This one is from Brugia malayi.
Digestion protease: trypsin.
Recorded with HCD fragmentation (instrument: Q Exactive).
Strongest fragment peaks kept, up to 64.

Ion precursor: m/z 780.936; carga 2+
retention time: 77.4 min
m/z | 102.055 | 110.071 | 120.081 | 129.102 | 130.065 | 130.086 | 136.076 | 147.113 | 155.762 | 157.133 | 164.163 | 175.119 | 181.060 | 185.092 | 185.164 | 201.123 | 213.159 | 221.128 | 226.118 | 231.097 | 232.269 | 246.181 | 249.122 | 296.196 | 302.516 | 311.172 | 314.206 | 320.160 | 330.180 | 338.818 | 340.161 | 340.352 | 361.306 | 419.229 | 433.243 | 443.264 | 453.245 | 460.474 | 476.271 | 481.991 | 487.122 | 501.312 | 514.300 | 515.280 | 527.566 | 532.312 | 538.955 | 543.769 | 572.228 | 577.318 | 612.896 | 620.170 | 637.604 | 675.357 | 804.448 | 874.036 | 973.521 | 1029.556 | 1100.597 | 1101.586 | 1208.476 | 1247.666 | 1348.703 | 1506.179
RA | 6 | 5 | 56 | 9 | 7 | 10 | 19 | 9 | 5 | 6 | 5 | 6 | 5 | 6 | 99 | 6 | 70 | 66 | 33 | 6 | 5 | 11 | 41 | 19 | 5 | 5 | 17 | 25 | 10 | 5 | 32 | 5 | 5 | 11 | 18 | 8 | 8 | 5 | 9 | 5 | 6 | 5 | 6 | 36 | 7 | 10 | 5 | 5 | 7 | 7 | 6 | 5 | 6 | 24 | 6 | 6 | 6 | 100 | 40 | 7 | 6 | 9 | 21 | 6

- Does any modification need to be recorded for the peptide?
  No reportable modification.

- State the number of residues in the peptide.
  It has 14 residues.

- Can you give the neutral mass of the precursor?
  Neutral mass: 1559.857 Da; formula: (m/z − 1.00728) × 2.

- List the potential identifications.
  IVTFAPQNLTTEVK, secure, 99%

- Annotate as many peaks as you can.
  102.055,imm. E
120.081,imm. F
129.102,y1-H2O
130.086,y1-NH3
147.113,y1
185.164,a2
201.123,internal VT
213.159,b2
221.128,internal TF-CO
226.118,internal PQ
231.097,internal TE
246.181,y2
249.122,internal TF
296.196,b3-H2O
314.206,b3
320.160,internal TFA
340.161,internal PQN
419.229,internal VTFA
443.264,b4-H2O
453.245,internal PQNL
476.271,y4
514.300,b5-H2O
515.280,y9(2+)
532.312,b5
577.318,y5
804.448,y7
1029.556,y9
1100.597,y10
1247.666,y11
1348.703,y12

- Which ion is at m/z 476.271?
  The peak at m/z 476.271 is y4: the last 4 residues (TEVK), charge 1+.

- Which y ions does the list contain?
  y1, y2, y4, y5, y7, y9, y10, y11 and y12.

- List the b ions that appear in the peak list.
  b2, b3 and b5.